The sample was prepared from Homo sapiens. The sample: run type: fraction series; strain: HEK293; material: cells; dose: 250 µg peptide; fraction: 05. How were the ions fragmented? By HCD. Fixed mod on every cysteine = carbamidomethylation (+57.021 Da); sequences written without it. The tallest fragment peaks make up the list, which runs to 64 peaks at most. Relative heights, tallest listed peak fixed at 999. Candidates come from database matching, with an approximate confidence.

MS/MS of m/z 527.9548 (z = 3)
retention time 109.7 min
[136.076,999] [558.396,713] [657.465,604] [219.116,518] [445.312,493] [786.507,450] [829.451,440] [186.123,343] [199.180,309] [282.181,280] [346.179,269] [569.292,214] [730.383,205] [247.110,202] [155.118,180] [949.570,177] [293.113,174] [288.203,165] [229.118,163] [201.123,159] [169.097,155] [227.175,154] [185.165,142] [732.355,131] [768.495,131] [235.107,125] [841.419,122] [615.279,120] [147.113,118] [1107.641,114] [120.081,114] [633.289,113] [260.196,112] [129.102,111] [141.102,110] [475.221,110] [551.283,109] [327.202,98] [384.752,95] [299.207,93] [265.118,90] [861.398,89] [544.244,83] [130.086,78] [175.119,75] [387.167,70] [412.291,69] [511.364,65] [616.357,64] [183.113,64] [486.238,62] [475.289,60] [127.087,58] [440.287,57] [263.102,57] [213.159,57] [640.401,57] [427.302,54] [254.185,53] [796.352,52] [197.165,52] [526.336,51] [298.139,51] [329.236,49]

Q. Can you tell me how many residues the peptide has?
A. Number of residues: 14.

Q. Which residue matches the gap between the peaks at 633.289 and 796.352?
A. Measured gap 163.063 versus residue mass 163.063: a match to tyrosine (Y).

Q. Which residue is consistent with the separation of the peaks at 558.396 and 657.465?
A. Gap of 99.069 observed, consistent with residue mass 99.068 for valine (V).

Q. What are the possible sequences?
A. {"M(ox)VVESAYEVIKLKG": "99%"}

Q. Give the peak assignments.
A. 445.312 = y4+; 558.396 = y5+; 657.465 = y6+; 329.236 = y6++; 786.507 = y7+; 949.570 = y8+; 475.289 = y8++; 1107.641 = y10+; 247.110 = b2+; 346.179 = b3+; 475.221 = b4+; 633.289 = b6+; 796.352 = b7+; 186.123 = y2-H2O+; 299.207 = y3-H2O+; 427.302 = y4-H2O+; 768.495 = y7-H2O+; 384.752 = y7-H2O++; 183.113 = b2-CH4SO+; 282.181 = b3-CH4SO+; 544.244 = b5-H2O+; 569.292 = b6-CH4SO+; 615.279 = b6-H2O+; 732.355 = b7-CH4SO+; 861.398 = b8-CH4SO+; 219.116 = a2+; 185.165 = int VI-CO; 201.123 = int VE-CO; 213.159 = int VI; 229.118 = int VE; 235.107 = int AY; 265.118 = int YE-CO; 293.113 = int YE; 136.076 = immonium Y